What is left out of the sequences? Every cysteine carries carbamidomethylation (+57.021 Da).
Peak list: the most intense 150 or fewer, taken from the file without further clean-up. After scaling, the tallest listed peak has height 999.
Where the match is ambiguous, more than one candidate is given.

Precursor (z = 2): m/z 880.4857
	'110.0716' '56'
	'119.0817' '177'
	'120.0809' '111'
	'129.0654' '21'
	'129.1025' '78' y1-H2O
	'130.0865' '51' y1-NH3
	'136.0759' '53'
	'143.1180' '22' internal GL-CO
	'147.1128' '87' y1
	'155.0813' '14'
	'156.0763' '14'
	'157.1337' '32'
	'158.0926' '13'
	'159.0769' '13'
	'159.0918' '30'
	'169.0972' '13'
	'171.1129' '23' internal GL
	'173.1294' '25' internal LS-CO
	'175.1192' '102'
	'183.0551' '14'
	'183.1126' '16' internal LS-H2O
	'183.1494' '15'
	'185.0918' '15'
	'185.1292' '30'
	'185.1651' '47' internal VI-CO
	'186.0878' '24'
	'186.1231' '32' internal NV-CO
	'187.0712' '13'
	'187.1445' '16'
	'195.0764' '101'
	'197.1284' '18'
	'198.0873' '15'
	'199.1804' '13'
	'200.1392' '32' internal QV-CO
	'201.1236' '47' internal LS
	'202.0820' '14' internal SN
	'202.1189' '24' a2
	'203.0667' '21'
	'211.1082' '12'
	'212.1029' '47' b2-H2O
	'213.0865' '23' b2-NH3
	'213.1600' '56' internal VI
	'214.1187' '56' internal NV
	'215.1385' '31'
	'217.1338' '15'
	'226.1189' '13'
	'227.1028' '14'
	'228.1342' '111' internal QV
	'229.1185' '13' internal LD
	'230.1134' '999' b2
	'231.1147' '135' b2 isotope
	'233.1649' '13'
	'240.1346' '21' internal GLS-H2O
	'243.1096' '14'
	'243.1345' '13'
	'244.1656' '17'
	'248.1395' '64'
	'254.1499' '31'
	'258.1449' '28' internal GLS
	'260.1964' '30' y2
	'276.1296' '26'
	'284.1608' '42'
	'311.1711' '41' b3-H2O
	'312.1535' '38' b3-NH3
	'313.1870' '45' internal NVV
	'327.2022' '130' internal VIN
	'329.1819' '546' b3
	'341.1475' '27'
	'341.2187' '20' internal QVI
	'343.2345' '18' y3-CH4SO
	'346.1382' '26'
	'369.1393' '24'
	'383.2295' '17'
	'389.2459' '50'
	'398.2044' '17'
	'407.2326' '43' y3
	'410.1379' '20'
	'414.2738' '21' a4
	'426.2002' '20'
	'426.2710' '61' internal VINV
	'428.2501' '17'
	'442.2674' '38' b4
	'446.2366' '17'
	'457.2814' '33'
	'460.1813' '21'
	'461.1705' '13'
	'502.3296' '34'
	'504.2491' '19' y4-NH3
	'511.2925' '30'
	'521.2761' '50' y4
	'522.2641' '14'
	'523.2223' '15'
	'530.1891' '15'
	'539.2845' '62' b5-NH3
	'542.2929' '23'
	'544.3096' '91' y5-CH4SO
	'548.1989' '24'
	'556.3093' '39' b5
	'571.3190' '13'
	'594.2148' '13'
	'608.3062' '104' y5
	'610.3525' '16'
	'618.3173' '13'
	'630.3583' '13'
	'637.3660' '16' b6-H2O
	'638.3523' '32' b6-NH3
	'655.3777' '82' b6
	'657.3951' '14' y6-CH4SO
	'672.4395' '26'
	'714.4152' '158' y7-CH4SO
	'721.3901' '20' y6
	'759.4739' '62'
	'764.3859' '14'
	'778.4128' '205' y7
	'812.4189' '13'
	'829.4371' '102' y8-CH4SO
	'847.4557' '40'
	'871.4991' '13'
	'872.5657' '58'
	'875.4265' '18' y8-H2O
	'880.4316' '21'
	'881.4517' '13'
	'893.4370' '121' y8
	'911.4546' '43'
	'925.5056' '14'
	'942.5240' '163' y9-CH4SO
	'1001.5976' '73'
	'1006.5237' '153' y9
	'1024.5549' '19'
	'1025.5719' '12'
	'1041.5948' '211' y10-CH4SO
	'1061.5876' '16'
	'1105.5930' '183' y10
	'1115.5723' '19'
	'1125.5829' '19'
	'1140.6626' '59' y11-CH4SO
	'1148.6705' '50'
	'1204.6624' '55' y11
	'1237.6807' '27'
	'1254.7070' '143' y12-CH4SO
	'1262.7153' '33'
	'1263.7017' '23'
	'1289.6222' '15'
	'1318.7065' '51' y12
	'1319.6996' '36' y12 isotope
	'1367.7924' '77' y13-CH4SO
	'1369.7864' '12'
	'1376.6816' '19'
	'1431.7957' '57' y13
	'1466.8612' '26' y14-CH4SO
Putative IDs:
#1 TQVINVVLDGLSNM[+15.9949]LK (0.99)
PTMs: oxidation on M14
Matched intensity: 69%
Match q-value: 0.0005

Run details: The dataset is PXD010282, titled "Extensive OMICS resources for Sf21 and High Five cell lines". Species listed for the study: Spodoptera frugiperda and Trichoplusia ni. The sample: strain: Sf21; material: cells; extract: tryptic peptides, high pH reversed-phase prefractionated; method: MaxQuant Andromeda peak list, HCD FTMS. Enzymatic digestion was performed using trypsin. Fragments with a clear isotope pattern were recalculated as singly charged ions.